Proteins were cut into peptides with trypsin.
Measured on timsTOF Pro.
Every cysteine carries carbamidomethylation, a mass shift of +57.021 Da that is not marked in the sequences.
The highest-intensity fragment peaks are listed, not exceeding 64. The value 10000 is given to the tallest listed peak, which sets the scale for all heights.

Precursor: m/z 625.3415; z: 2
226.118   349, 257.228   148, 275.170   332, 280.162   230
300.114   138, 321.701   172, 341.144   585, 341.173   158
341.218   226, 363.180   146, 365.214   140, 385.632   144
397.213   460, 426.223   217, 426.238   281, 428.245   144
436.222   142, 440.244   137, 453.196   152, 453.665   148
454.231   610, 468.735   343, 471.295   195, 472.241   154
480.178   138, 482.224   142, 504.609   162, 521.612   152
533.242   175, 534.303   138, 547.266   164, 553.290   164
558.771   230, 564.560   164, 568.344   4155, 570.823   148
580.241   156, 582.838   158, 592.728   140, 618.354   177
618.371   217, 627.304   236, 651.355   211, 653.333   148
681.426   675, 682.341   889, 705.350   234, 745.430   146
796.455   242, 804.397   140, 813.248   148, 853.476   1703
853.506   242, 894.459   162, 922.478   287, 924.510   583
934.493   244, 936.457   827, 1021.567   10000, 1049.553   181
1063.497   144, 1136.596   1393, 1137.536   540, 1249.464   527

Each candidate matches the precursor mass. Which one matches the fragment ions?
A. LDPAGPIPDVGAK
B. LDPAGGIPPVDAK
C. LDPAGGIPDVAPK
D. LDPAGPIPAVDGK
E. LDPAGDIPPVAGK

LDPAGDIPPVAGK, option E.

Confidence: secure, 99%
Marked peaks:
226.118	PAG internal
275.170	y3
341.144	DPAG internal
341.218	y7^2
397.213	b4
426.238	a5
436.222	b5-H2O
454.231	b5
471.295	y5
568.344	y6
681.426	y7
682.341	b7
796.455	y8
853.476	y9
924.510	y10
1021.567	y11
1136.596	y12